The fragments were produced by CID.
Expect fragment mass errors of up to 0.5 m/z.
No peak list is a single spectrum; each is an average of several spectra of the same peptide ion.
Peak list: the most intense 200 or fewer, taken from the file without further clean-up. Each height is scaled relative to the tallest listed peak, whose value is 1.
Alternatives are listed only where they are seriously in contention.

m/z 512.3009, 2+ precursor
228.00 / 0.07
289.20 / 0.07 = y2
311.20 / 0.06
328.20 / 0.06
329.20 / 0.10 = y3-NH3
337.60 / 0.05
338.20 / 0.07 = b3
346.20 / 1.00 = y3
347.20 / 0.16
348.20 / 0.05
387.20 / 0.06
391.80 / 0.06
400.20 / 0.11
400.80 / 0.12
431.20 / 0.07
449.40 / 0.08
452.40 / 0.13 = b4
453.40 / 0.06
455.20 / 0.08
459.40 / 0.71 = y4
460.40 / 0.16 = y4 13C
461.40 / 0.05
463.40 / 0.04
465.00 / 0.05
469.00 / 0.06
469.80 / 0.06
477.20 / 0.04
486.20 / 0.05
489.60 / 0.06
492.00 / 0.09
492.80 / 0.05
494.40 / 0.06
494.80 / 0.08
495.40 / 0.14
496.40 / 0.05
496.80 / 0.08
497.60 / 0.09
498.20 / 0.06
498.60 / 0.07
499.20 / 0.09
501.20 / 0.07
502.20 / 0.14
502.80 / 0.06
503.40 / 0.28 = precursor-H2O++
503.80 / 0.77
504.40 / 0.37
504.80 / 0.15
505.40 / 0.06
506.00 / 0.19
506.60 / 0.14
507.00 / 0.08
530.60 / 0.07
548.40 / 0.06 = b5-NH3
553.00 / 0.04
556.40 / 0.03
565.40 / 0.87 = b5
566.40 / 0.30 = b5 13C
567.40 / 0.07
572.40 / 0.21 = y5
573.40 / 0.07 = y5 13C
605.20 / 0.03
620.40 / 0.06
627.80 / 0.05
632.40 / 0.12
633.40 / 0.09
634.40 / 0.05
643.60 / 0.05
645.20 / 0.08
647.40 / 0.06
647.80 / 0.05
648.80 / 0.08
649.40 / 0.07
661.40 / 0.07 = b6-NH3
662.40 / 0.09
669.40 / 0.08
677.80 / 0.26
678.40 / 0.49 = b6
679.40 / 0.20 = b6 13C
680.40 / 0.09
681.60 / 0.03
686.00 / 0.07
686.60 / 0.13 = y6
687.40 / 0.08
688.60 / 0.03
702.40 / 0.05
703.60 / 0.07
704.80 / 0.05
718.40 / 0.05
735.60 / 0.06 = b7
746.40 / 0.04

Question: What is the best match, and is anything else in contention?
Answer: Q(-17.03)LLNLLGNR
Assignment confidence: firm, 99%

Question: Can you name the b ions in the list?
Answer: b3, b4, b5, b6 and b7.